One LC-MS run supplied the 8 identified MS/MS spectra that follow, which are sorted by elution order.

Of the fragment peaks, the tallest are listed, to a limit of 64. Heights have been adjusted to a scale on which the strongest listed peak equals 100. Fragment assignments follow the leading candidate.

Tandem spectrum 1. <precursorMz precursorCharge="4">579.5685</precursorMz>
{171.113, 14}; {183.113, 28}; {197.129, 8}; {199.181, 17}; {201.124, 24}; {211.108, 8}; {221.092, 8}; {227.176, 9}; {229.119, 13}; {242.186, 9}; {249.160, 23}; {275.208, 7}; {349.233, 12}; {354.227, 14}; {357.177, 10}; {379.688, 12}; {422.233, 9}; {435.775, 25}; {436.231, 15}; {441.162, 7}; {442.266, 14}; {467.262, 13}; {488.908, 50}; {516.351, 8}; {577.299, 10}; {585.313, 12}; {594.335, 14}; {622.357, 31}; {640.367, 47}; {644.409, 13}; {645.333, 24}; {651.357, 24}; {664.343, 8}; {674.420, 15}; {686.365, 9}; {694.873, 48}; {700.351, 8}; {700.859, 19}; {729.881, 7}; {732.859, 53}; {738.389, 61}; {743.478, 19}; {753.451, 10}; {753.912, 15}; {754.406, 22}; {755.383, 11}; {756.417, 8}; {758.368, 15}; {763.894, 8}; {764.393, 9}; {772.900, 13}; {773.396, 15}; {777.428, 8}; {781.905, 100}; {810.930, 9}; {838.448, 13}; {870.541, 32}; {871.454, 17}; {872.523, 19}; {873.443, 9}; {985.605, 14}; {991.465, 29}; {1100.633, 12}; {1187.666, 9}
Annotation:
internal LS-H2O	183.113
internal LS	201.124
internal DL	229.119
b2	242.186
y2	275.208
internal EVQ	357.177
b4	442.266
y4	516.351
y10²⁺	594.335
b6-H2O	622.357
b6	640.367
y5	644.409
y11²⁺	651.357
y12-NH3²⁺	686.365
y12²⁺	694.873
y13-NH3²⁺	729.881
y13²⁺	738.389
y6	743.478
b7	753.451
y14-H2O²⁺	772.900
y14-NH3²⁺	773.396
y14²⁺	781.905
y15²⁺	838.448
y7	872.523
y8	985.605
y9	1100.633
y10	1187.666
Peptide call: LKEAPTLSSSNSDLEVQQLKK
Certainty: 99%
Lower-ranked matches: none close
Chemical formula: C99H171N27O36
Precursor mass error: +3.0 ppm
Explained intensity: 50%
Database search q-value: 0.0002
Measured neutral mass: 2314.245 Da

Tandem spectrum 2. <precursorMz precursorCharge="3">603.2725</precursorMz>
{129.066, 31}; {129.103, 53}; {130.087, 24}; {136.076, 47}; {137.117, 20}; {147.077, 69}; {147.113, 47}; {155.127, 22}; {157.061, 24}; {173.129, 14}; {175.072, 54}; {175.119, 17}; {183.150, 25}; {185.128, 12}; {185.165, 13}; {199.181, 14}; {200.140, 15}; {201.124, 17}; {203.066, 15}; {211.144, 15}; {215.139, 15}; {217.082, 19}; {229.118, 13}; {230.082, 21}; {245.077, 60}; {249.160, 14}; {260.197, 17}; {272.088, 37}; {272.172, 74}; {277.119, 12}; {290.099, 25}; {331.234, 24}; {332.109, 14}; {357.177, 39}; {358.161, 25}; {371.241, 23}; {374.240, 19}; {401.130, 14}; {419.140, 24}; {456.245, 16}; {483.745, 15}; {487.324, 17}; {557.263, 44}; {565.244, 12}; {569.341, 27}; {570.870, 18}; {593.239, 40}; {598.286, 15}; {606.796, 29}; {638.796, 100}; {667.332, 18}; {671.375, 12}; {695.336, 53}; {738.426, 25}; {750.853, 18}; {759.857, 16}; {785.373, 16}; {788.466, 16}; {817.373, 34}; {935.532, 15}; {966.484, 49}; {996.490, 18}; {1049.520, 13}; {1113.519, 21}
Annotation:
y1-H2O	129.103
y1-NH3	130.087
imm(Y)	136.076
a2	147.077
y1	147.113
b2-H2O	157.061
b2	175.072
internal AI	185.128
internal SD	203.066
internal DE-CO	217.082
internal DE	245.077
y2	260.197
b3-H2O	272.088
b3	290.099
y3	331.234
internal SDE	332.109
internal DEL	358.161
b4-H2O	401.130
b4	419.140
y9²⁺	483.745
y5	487.324
y10²⁺	557.263
y11-CH4SO²⁺	606.796
y11²⁺	638.796
y12²⁺	695.336
y8	738.426
y13-H2O²⁺	750.853
y13²⁺	759.857
y14-CH4SO²⁺	785.373
y14²⁺	817.373
y9	966.484
y10-CH4SO	1049.520
y10	1113.519
Peptide call: SSDELYM[Oxidation]C[Nethylmaleimide]GGHGVAIK
Certainty: 99%
Lower-ranked matches: none close
Chemical formula: C76H118N20O27S2
Precursor mass error: +2.2 ppm
Explained intensity: 62%
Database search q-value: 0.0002
From protein: Ligatin (eIF2D, Q9GU72)
Species: Drosophila melanogaster
Measured neutral mass: 1806.796 Da

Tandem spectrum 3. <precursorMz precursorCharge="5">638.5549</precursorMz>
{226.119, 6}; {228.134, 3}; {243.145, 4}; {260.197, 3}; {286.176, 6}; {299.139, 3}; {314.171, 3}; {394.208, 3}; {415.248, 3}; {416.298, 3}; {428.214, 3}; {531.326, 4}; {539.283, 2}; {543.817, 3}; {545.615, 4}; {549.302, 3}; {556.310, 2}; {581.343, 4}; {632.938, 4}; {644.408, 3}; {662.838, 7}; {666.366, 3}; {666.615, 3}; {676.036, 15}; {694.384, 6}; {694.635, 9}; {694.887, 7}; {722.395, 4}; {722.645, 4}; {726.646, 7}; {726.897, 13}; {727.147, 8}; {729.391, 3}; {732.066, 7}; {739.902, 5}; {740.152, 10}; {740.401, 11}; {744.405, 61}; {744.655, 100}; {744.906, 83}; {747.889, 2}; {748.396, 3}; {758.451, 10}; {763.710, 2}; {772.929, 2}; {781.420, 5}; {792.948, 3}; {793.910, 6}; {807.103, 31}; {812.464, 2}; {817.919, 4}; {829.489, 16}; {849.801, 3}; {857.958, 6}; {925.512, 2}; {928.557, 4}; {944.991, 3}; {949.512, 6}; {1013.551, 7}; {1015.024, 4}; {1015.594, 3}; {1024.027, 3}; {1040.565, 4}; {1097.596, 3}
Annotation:
internal PGA	226.119
b3	286.176
internal IAE	314.171
internal PGAPA	394.208
y7²⁺	415.248
y3	416.298
internal AELN	428.214
y4	531.326
y10²⁺	543.817
y5	644.408
y19³⁺	676.036
y14²⁺	729.391
y21³⁺	732.066
y6	758.451
y15²⁺	793.910
y24³⁺	807.103
y7-NH3	812.464
y7	829.489
y25³⁺	849.801
y16²⁺	857.958
y27³⁺	925.512
y8	928.557
y19²⁺	1013.551
y9	1015.594
y20-NH3²⁺	1040.565
y21²⁺	1097.596
Peptide call: TIAELNKPGAPAPTLKENAGEASVANLDKLR
Certainty: 99%
Lower-ranked matches: none close
Chemical formula: C138H234N40O46
Precursor mass error: +5.6 ppm
Explained intensity: 28%
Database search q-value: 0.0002
From protein: Succinate dehydrogenase [ubiquinone] flavoprotein subunit, mitochondrial (SdhA, Q94523)
Species: Drosophila melanogaster
Measured neutral mass: 3187.738 Da

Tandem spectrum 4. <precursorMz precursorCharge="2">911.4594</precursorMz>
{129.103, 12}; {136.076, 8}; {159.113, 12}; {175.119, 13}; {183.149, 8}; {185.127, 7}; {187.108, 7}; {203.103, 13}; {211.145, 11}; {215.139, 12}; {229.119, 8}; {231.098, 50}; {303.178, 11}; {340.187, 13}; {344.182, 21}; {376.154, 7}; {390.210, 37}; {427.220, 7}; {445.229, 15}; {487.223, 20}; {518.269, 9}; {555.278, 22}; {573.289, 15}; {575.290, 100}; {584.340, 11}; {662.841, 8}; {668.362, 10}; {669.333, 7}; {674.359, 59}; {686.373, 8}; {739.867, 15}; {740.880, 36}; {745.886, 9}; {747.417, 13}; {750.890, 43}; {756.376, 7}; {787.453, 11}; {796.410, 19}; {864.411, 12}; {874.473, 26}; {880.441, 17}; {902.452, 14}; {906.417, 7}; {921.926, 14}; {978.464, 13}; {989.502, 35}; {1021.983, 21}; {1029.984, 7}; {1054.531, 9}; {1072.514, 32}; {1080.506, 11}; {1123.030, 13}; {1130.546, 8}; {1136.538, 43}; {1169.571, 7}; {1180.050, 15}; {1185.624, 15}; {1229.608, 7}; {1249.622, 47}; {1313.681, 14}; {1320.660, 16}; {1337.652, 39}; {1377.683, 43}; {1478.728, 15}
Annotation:
y1	175.119
internal AL	185.127
a2	203.103
internal LT	215.139
b2	231.098
y2	303.178
b3	344.182
internal LM[Oxidation]D	376.154
y3	390.210
b4-H2O	427.220
b4	445.229
y4	518.269
b6-H2O	555.278
b6	573.289
y5	575.290
b7-H2O	668.362
y6	674.359
b7	686.373
y14²⁺	739.867
y15²⁺	796.410
y8	874.473
precursor-H2O²⁺	902.452
y9	989.502
b11-H2O	1130.546
y10	1136.538
y11-CH4SO	1185.624
b12-H2O	1229.608
y11	1249.622
y13-CH4SO	1313.681
y12	1320.660
y13	1377.683
y14	1478.728
Peptide call: TELTGALM[Oxidation]DSIVGQSQR
Certainty: 99%
Lower-ranked matches: none close
Chemical formula: C74H128N22O29S
Precursor mass error: +5.7 ppm
Explained intensity: 61%
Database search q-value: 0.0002
Measured neutral mass: 1820.904 Da

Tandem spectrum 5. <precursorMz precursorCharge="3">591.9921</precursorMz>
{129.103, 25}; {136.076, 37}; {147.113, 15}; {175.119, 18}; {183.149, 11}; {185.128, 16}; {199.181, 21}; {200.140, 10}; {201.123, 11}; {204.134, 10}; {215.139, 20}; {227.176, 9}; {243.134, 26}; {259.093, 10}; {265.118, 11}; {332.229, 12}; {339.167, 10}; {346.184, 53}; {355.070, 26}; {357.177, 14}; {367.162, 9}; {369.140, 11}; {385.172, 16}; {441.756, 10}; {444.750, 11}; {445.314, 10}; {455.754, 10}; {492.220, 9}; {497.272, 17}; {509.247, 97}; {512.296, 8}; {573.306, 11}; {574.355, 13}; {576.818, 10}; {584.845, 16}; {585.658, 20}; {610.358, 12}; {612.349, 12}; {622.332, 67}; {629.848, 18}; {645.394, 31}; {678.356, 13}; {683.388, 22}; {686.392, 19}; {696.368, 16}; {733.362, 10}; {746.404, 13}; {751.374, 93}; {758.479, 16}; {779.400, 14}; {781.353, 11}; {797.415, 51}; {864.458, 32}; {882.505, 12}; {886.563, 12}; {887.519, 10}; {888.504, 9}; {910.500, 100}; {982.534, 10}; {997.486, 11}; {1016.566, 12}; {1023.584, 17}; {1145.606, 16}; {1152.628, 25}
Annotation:
imm(Y)	136.076
y1	175.119
internal LI-CO	199.181
internal TL	215.139
internal LI	227.176
internal IE	243.134
y3	346.184
b8²⁺	455.754
y4-NH3	492.220
y4	509.247
b9²⁺	512.296
b10²⁺	576.818
y5	622.332
b6-H2O	678.356
b6	696.368
y6-H2O	733.362
y6	751.374
b7-H2O	779.400
b7	797.415
y7	864.458
a8	882.505
b8	910.500
b9	1023.584
b10	1152.628
Peptide call: LVRPDDTLIELYGNR
Certainty: 99%
Lower-ranked matches: none close
Chemical formula: C78H128N22O25
Precursor mass error: +7.0 ppm
Explained intensity: 58%
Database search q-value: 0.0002
From protein: Ligatin (eIF2D, Q9GU72)
Species: Drosophila melanogaster
Measured neutral mass: 1772.954 Da

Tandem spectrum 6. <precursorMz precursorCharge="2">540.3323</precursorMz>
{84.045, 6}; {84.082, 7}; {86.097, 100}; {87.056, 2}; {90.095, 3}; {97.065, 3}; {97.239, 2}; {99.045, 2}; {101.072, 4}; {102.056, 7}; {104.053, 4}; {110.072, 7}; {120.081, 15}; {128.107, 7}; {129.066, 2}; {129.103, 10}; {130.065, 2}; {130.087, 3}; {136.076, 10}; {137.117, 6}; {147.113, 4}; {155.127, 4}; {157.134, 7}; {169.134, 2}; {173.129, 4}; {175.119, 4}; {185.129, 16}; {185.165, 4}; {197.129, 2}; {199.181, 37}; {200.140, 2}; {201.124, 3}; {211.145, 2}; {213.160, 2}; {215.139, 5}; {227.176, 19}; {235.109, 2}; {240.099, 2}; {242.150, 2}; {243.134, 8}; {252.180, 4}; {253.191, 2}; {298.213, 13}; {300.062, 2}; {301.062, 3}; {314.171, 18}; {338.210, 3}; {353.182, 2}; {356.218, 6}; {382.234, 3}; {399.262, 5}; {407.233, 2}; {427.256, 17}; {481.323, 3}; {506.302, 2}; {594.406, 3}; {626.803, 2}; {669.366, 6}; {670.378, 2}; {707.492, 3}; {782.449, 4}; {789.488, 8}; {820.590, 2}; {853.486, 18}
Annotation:
imm(K-NH3)	84.082
imm(L/I)	86.097
imm(M)	104.053
y1-H2O	129.103
y1-NH3	130.087
imm(Y)	136.076
y1	147.113
internal IA-CO	157.134
internal IA	185.129
a2	199.181
b2	227.176
b3	298.213
y3	407.233
y4	506.302
y5	669.366
y6	782.449
y7-CH4SO	789.488
y7	853.486
Peptide call: IIALYVM[Oxidation]IK
Certainty: 99%
Lower-ranked matches: none close
Chemical formula: C52H90N10O12S
Precursor mass error: +3.7 ppm
Explained intensity: 58%
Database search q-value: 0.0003
From protein: Protein ROP (Rop, Q07327)
Species: Drosophila melanogaster
Measured neutral mass: 1078.650 Da

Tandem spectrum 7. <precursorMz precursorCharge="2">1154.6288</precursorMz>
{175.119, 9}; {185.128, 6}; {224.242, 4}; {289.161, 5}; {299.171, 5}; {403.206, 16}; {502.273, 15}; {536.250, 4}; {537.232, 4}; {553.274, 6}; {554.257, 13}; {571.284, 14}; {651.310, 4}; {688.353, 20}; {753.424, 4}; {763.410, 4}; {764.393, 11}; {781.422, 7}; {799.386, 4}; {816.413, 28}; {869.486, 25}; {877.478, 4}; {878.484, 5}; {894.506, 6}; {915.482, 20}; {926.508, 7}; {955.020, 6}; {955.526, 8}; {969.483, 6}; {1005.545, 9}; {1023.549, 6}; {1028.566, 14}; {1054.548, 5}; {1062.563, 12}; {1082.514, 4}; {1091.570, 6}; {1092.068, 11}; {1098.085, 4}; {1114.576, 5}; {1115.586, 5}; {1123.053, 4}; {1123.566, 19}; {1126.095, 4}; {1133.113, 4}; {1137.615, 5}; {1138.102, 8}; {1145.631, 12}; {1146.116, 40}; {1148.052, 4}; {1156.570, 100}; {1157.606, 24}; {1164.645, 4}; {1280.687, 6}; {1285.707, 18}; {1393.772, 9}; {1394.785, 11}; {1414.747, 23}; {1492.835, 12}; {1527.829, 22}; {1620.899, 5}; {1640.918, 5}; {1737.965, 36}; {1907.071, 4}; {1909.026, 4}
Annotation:
y1	175.119
b2	185.128
y2	289.161
b3	299.171
y3	403.206
y4	502.273
b6-H2O	553.274
b6-NH3	554.257
b6	571.284
b7-NH3	651.310
y5	688.353
a8	753.424
b8-H2O	763.410
b8-NH3	764.393
b8	781.422
y6-NH3	799.386
y6	816.413
y14²⁺	869.486
b9-NH3	877.478
b9	894.506
y7	915.482
y15²⁺	926.508
y16²⁺	955.020
y16²⁺ isotope	955.526
y17²⁺	1005.545
b10	1023.549
y8	1028.566
y18²⁺	1062.563
y19²⁺	1098.085
precursor-H2O²⁺	1145.631
precursor-NH3²⁺	1146.116
y9	1157.606
b12	1280.687
y10	1285.707
b13	1393.772
b13 isotope	1394.785
y11	1414.747
b14	1492.835
y12	1527.829
b15	1620.899
y13	1640.918
y14	1737.965
y16	1909.026
Peptide call: LANTGNPIIEKEIVQWVNNR
Certainty: 99%
Lower-ranked matches: none close
Chemical formula: C102H166N30O31
Precursor mass error: +4.1 ppm
Explained intensity: 71%
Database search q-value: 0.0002
Measured neutral mass: 2307.243 Da

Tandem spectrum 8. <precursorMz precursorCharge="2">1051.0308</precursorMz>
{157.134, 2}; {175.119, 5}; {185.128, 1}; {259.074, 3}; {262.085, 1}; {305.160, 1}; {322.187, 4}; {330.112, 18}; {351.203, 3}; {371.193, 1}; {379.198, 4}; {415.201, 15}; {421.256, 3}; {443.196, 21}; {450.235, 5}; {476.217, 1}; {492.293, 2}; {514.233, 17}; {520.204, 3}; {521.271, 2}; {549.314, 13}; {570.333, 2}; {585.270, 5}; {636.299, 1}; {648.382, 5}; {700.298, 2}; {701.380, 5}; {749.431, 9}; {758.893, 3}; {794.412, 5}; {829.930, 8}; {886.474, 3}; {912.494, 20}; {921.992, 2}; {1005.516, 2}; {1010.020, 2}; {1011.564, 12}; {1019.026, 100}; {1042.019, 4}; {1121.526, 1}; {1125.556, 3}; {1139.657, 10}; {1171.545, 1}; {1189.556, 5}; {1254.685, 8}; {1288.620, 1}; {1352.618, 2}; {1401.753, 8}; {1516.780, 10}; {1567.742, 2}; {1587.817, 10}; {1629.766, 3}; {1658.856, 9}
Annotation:
internal AI-CO	157.134
y1	175.119
internal AI	185.128
b2	259.074
y2-NH3	305.160
y2	322.187
b3	330.112
internal IAAD	371.193
b4-CH4SO	379.198
a4	415.201
y3	421.256
b4	443.196
b5-CH4SO	450.235
y4	492.293
b5	514.233
b6-CH4SO	521.271
y5	549.314
y10²⁺	570.333
b6	585.270
b7-CH4SO	636.299
y6	648.382
b7	700.298
y12²⁺	701.380
y7	749.431
y13²⁺	758.893
y14²⁺	794.412
y15²⁺	829.930
y16²⁺	886.474
y8	912.494
y17²⁺	921.992
y9	1011.564
precursor-CH4SO²⁺	1019.026
precursor-H2O²⁺	1042.019
b11-CH4SO	1125.556
y10	1139.657
b11-H2O	1171.545
b11	1189.556
y11	1254.685
b12-CH4SO	1288.620
b12	1352.618
y12	1401.753
y13	1516.780
y14	1587.817
y15	1658.856
Peptide call: [Gln->pyro-Glu]-QM[Oxidation]AIAADFDKVYTVGAVFR
Certainty: 99%
Lower-ranked matches: none close
Chemical formula: C96H145N23O28S
Precursor mass error: +5.7 ppm
Explained intensity: 95%
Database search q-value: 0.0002
From protein: Aspartate--tRNA ligase, cytoplasmic (AspRS, Q9XYM1)
Species: Drosophila melanogaster
Measured neutral mass: 2100.047 Da

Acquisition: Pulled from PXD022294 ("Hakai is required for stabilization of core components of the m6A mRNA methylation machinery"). Sampled organism(s): Drosophila melanogaster. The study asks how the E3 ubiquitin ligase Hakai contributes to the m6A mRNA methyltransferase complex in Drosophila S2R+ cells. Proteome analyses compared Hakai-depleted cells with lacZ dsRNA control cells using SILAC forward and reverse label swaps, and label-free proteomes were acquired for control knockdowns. Sample details: strain: S2R+; material: cells; silac mix: Hakai knockdown (heavy) vs lacZ control knockdown (light), forward. Digestion enzyme: trypsin. Instrument = Q Exactive Plus; fragmentation = HCD.